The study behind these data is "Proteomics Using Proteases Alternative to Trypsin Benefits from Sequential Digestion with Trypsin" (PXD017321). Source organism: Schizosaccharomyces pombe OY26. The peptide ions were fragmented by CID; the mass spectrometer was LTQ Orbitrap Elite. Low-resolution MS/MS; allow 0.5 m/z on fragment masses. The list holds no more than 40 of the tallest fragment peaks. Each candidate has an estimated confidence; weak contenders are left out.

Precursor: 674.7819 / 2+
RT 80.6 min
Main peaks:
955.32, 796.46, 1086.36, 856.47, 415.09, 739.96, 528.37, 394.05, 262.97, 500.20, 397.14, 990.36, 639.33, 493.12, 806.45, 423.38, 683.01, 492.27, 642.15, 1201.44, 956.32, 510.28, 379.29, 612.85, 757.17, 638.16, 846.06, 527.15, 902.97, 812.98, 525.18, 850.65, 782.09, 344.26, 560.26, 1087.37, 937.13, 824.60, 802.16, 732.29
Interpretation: TGEAPADDVVMDE
Probability: 99%
Next best: nothing close
Theoretical neutral mass: 1347.5500 Da
Precursor error: -0.6 ppm
Bond coverage: 8 of 12
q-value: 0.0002
Protein match: Cell division cycle protein 48 (cdc48, Q9P3A7)
Protein positions: 732-744
Organism: Schizosaccharomyces pombe
Peaks accounted for: y2 = 262.97; y3 = 394.05; y4 = 493.12; b6 = 527.15; b7 = 642.15; b8 = 757.17; b9 = 856.47; b10 = 955.32; b10 iso1 = 956.32; y9 = 990.36; b11 = 1086.36; b11 iso1 = 1087.37; b12 = 1201.44